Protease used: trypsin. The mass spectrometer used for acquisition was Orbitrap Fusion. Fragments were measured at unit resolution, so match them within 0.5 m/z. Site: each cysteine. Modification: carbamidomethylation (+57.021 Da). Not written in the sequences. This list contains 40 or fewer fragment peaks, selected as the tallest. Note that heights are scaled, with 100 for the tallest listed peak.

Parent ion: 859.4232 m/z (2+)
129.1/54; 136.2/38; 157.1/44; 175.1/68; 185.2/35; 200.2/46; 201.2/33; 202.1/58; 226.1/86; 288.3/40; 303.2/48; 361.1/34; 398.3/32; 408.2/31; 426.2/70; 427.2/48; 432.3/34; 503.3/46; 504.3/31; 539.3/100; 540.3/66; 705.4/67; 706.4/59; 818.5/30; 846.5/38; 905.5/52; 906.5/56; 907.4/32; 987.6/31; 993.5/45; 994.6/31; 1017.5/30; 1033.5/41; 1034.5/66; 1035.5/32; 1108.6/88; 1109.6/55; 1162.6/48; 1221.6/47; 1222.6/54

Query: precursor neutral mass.
1716.832 Da, which is the difference m/z − 1.00728 multiplied by 2.

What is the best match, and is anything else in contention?
GVDPQIDFSNIDEIR
Confidence: 99%

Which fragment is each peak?
129.1 = a2, 157.1 = b2, 175.1 = y1, 288.3 = y2, 846.5 = y7, 993.5 = y8, 994.6 = y8 iso1, 1108.6 = y9, 1109.6 = y9 iso1, 1221.6 = y10

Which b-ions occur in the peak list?
b2.

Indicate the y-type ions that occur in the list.
y1, y2, y7, y8, y9 and y10.

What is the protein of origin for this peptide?
2-isopropylmalate synthase (leuA, I7GGA0), residues 333 to 347.